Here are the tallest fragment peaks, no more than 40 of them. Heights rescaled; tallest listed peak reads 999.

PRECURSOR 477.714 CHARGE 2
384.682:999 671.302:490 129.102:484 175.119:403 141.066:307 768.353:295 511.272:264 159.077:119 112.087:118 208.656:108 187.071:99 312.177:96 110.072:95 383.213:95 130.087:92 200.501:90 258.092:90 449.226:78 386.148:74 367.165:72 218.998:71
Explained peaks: 175.12 y1 +R; 312.18 y2 +H; 383.21 y3 +A; 511.27 y4 +Q; 671.30 y5 +C(cam); 768.35 y6 +P; 384.68 y6^2; 187.07 b2 +AD; 159.08 a2; 258.09 int PC(cam); 386.15 int PC(cam)Q; 110.07 imm. H; 112.09 imm. R-17
Shortlist:
1. ADPC(cam)QAHR (prob. 99%)
PTMs: carbamidomethylation on C4; Elemental formula: C37H59N15O13S; Calculated mass: 953.4137 Da; Share of listed intensity explained: 71%; Cleavages seen: 6 of 7; Organism: Homo sapiens; Neutral mass: 953.413 Da; Residues the ladder does not order: A1-D2

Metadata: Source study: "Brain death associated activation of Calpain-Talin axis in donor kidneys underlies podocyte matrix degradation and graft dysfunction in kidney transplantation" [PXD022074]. Source organism: Homo sapiens. Experimental condition: run type: fraction series; material: kidney cortex biopsy, pooled; fraction: gel slice 22. The peptides result from digestion with trypsin. Instrument = Q Exactive HF.